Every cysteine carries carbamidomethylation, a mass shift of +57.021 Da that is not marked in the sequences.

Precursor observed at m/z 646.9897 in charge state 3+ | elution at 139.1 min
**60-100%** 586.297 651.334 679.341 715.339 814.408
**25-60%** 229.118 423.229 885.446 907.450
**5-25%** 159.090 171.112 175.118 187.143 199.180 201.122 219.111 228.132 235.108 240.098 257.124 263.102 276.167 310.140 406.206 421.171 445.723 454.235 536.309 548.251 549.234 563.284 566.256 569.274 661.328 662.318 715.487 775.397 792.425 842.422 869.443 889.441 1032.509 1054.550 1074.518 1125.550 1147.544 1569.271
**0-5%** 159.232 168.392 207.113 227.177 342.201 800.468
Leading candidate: QQPPDLLDFAVEYFTR, 0.99
Modifications: none; Elemental formula: C90H131N21O27; Protein match: cAMP-dependent protein kinase type II-alpha regulatory subunit (Prkar2a, A0A8C2QGP9); Residues: 24-39; Species: Cricetulus griseus; Precursor neutral mass: 1937.947 Da; Order not shown by the fragments: P3-D5
Assignments: 171.112 int. AV; 175.118 y1; 199.180 int. LL-CO; 201.122 int. DL-CO; 219.111 int. FA; 227.177 int. LL; 229.118 int. DL; 235.108 int. DF-CO; 240.098 b2-NH3; 257.124 b2; 263.102 int. DF; 276.167 y2; 310.140 int. PPD; 342.201 int. DLL; 406.206 y3-NH3; 423.229 y3; 536.309 int. PPDLL; 548.251 b5-H2O; 549.234 b5-NH3; 566.256 b5; 569.274 y4-NH3; 586.297 y4; 651.334 int. PPDLLD; 661.328 b6-H2O; 662.318 b6-NH3; 679.341 b6; 715.339 y5; 775.397 b7-NH3; 792.425 b7; 814.408 y6; 885.446 y7; 889.441 b8-H2O; 907.450 b8; 1032.509 y8; 1125.550 b10; 1147.544 y9

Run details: Material from Cricetulus griseus was analysed. Conditions of this sample: strain: CHO-K1 (monoclonal antibody producing); material: cells; medium: SFM-II; treatment: 37 °C (no shift). For digestion, trypsin was used. Spectra were acquired by HCD fragmentation; the instrument was Orbitrap Eclipse.